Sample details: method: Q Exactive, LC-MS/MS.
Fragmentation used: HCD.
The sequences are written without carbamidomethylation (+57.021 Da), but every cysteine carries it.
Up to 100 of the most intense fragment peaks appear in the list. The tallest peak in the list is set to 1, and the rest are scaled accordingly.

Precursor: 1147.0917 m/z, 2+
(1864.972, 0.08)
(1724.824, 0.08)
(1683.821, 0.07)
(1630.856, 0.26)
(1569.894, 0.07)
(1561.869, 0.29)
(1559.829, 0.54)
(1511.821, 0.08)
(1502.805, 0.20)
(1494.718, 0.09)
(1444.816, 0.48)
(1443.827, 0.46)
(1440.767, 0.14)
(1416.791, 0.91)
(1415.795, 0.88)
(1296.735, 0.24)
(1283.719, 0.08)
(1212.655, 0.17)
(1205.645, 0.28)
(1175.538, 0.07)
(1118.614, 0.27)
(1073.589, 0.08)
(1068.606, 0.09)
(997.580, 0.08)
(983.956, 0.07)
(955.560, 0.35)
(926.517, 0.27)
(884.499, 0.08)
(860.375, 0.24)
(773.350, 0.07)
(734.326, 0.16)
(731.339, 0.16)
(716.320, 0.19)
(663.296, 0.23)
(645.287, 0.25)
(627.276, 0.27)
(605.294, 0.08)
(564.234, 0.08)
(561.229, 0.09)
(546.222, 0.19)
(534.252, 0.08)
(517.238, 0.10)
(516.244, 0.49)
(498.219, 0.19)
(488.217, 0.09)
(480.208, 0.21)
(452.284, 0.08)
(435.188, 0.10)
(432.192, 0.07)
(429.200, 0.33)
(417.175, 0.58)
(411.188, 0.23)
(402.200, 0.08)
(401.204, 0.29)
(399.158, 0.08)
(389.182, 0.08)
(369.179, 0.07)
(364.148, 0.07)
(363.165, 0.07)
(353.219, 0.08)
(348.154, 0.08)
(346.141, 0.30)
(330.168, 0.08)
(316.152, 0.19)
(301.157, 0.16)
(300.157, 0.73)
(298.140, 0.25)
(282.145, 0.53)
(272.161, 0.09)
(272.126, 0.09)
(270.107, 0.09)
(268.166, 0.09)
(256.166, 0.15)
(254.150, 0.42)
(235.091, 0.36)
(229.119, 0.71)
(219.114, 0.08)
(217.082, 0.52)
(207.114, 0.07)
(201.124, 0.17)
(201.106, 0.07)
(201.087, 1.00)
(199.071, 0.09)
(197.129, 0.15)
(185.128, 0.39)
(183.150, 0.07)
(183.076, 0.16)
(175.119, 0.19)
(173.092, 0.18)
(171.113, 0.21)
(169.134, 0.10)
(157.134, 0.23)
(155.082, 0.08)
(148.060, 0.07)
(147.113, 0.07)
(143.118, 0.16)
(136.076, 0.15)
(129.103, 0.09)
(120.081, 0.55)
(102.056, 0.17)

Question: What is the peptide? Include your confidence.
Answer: EAVESFAGSPLSYRPVAIALDT
Certainty: almost certain, 99%

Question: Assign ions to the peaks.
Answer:
a1	102.06
Imm-F	120.08
Imm-Y	136.08
int. AV-28	143.12
int. AI-28	157.13
int. PV-28	169.13
int. AV	171.11
a2	173.09
b2-18	183.08
int. AI	185.13
int. PV	197.13
b2	201.09
int. LS	201.12
y2-18	217.08
int. FA	219.11
int. VE	229.12
y2	235.09
int. AIA	256.17
int. PVA	268.17
a3	272.16
b3-18	282.15
b3	300.16
y3-18	330.17
int. SFAG	363.17
int. ESF	364.15
y4-18	401.20
b4-18	411.19
b4	429.20
int. ESFA	435.19
int. PVAIA	452.28
b5-18	498.22
b6-18	645.29
b6	663.30
b7-18	716.32
b7	734.33
b8-18	773.35
b9-18	860.38
y9	955.56
y10	1118.61
b12	1175.54
y11	1205.65
y13	1415.80
y13 13C	1416.79
b14	1494.72
y14	1502.81
y15	1559.83
y16	1630.86
y18	1864.97